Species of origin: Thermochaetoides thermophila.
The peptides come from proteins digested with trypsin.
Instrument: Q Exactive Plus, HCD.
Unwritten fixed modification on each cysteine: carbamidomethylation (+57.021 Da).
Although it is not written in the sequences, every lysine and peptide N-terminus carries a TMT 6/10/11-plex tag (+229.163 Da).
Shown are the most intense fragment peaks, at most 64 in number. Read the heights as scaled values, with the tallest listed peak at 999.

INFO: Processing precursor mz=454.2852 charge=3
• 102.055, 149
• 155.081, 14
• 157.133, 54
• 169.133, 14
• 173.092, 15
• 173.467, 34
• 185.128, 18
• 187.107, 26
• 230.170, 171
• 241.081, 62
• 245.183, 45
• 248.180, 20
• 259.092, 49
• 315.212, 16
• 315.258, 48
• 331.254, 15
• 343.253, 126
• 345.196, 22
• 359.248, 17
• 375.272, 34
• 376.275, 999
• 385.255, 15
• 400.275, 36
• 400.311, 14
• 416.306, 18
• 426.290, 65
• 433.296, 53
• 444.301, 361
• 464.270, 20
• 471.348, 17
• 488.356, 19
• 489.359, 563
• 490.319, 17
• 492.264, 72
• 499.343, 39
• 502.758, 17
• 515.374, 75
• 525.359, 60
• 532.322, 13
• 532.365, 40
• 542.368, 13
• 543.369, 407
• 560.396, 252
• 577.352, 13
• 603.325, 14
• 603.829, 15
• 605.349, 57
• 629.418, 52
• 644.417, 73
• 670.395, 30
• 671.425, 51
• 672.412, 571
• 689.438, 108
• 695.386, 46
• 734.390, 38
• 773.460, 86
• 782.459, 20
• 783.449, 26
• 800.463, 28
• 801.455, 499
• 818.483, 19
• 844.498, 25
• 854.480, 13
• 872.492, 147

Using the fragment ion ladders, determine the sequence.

Neutral mass 1359.834 Da (precursor m/z 454.2852, 3+).

Reading from the C-terminal end, the y series starts at water plus a proton (19.018):
y1 376.275: +357.257 = K(+229.16)
y2 489.359: +113.084 = L/I
y3 560.396: +71.037 = A
y4 689.438: +129.042 = E
y5 818.483: +129.045 = E
The whole peptide (MH+) lies 542.36 above the last y ion, matching a gap, left open

In the b series, reading runs from the N-terminus and begins at a proton (1.007):
b1 343.253: +342.246 = L/I with the terminal +229.16
b2 444.301: +101.048 = T
b3 543.369: +99.068 = V
b4 672.412: +129.043 = E
b5 801.455: +129.043 = E
b6 872.492: +71.037 = A
(MH+ - H2O) less the final b ion: 470.34 = a gap that fits K(+229.16) + L/I (order open)

ITVEEALK is the matched peptide, and its calculated mass is 1359.838 Da. Telling L from I takes more than these masses.

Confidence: almost certain
Fragment assignments: 376.275 (y_1), 489.359 (y_2), 245.183 (y_2++), 560.396 (y_3), 689.438 (y_4), 818.483 (y_5), 343.253 (b_1), 444.301 (b_2), 543.369 (b_3), 672.412 (b_4), 801.455 (b_5), 872.492 (b_6), 359.248 (y_1-NH3), 471.348 (y_2-H2O), 671.425 (y_4-H2O), 800.463 (y_5-H2O), 426.290 (b_2-H2O), 525.359 (b_3-H2O), 783.449 (b_5-H2O), 854.480 (b_6-H2O), 315.258 (a_1), 416.306 (a_2), 515.374 (a_3), 644.417 (a_4), 773.460 (a_5), 844.498 (a_6), 157.133 (internal AL-CO), 185.128 (internal AL), 241.081 (internal EE-H2O), 259.092 (internal EE), 102.055 (imm. E), 230.170 (tag ion)